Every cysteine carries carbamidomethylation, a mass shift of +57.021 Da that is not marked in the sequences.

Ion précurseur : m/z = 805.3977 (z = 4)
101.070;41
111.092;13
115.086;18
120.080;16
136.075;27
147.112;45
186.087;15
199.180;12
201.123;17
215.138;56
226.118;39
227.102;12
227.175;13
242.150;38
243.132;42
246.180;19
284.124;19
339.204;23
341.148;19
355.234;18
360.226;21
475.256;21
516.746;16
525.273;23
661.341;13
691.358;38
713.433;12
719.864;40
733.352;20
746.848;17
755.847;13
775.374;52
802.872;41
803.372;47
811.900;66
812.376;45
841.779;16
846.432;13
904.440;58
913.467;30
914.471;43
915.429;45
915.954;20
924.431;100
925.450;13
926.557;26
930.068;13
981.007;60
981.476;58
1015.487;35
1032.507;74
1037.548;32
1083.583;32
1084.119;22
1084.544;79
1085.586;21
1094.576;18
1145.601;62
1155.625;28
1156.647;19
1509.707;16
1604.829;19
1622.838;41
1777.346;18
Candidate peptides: {"EILSDM[+15.9949]ETHGAHTALPQLLLQENWDNVK": "90%"}
Modified residues: oxidation on M6
Chemical formula: C140H220N38O47S
Calculated mass: 3217.5714 Da
Precursor error: -3.0 ppm
Intensity explained: 30%
Cleavages seen: 9 of 27
Taxon: Homo sapiens
Precursor neutral mass: 3217.562 Da
Ions assigned:
y1 +K 147.112
y2 +V 246.180
y3 +N 360.226
y4 +D 475.256
y5 +W 661.341
y6 +N 775.374
y8++ +QE 516.746
b2 +EI 243.132
b17++ 924.431
b15-H2O++ 802.872
b17-H2O++ 915.429
a2 215.138
int. LPQ 339.204
int. QLL 355.234
Imm-Q 101.070
b15-H2O++ M+1 803.372

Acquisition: Species of origin: Homo sapiens. Proteins were cut into peptides with trypsin. MS/MS fragmentation: HCD.